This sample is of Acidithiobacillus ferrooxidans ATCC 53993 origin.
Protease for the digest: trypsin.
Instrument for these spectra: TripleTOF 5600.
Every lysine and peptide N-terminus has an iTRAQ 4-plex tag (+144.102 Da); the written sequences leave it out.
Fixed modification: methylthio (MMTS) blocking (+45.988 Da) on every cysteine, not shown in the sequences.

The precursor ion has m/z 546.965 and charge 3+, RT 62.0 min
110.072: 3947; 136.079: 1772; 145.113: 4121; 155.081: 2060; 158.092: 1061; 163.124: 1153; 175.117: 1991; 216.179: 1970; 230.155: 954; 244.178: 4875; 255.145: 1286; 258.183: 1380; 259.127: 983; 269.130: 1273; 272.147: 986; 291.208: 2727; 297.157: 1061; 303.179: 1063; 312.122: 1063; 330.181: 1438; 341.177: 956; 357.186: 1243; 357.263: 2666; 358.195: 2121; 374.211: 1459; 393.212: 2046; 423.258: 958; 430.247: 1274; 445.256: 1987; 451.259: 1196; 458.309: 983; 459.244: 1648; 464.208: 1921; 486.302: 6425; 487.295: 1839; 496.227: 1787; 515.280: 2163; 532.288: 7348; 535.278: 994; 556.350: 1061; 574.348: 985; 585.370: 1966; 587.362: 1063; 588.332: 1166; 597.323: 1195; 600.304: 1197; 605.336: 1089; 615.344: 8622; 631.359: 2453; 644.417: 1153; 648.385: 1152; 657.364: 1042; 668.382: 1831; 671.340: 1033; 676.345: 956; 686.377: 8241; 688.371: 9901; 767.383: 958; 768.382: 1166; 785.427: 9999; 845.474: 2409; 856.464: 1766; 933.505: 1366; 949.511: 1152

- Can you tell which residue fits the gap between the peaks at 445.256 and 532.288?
  Difference 87.032, in line with serine (S) (residue mass 87.032).

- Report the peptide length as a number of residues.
  The peptide is 15 residues long.

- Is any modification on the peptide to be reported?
  No reportable modification.

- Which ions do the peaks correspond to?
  {"y(1) +R": 175.12, "y(2) +Q": 303.18, "y(3) +A": 374.21, "y(4) +A": 445.26, "y(5) +S": 532.29, "y(6) +V": 631.36, "y(7) +G": 688.37, "y(8) +P": 785.43, "y(8)++": 393.21, "y(9) +A": 856.46, "b(1) +V": 244.18, "b(2) +I": 357.26, "b(3) +E": 486.30, "b(4) +E": 615.34, "b(5) +A": 686.38, "y(1)-NH3": 158.09, "y(3)-NH3": 357.19, "y(7)-NH3": 671.34, "b(5)-H2O": 668.38, "b(8)-H2O": 933.51, "a(1)": 216.18, "a(3)": 458.31, "internal PG": 155.08}

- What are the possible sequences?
  #1 VIEEAPAPGVSAAQR (prob. 99%)